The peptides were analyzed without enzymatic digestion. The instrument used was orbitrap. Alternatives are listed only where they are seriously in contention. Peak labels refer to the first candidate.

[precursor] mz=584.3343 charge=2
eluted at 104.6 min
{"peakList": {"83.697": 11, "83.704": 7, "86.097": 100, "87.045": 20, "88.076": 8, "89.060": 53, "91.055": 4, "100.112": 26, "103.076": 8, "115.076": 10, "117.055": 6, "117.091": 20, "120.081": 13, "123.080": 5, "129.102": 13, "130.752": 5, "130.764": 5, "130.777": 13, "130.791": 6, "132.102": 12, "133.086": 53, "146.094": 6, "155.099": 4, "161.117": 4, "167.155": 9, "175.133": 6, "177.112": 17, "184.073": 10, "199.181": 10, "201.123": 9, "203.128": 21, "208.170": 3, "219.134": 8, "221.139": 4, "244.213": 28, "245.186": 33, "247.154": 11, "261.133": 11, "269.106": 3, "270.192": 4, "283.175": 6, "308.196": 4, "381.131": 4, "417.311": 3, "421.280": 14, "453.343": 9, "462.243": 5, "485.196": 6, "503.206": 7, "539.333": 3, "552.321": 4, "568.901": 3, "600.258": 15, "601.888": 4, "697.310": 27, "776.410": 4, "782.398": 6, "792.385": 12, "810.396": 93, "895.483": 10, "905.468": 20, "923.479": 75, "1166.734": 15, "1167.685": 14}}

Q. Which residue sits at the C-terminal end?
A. The residue is leucine or isoleucine (L/I).

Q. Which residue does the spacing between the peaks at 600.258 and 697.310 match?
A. Observed 97.052, residue mass 97.053, matched to proline (P).

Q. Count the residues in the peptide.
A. Residue count: 10.

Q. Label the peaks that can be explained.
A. 132.102 -> y1 +L, 245.186 -> y2 +L, 269.106 -> b2 +MH, 503.206 -> b4 +SF, 600.258 -> b5 +P, 697.310 -> b6 +P, 810.396 -> b7 +L, 923.479 -> b8 +L, 462.243 -> b8²⁺, 453.343 -> y4-H2O, 485.196 -> b4-H2O, 792.385 -> b7-H2O, 905.468 -> b8-H2O, 782.398 -> a7, 895.483 -> a8, 308.196 -> internal PPL, 421.280 -> internal PPLL, 86.097 -> immonium L/I, 120.081 -> immonium F

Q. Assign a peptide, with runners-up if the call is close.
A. MHSFPPLLLL (99%)

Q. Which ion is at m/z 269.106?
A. The peak at m/z 269.106 comes from b2, that is, the first 2 residues (MH), charge 1+.

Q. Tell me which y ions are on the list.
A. y1 and y2.

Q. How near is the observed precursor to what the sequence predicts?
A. Calc. m/z 584.3334, error +1.6 ppm.

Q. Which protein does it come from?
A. Interstitial collagenase (MMP1, P03956), residues 1 to 10.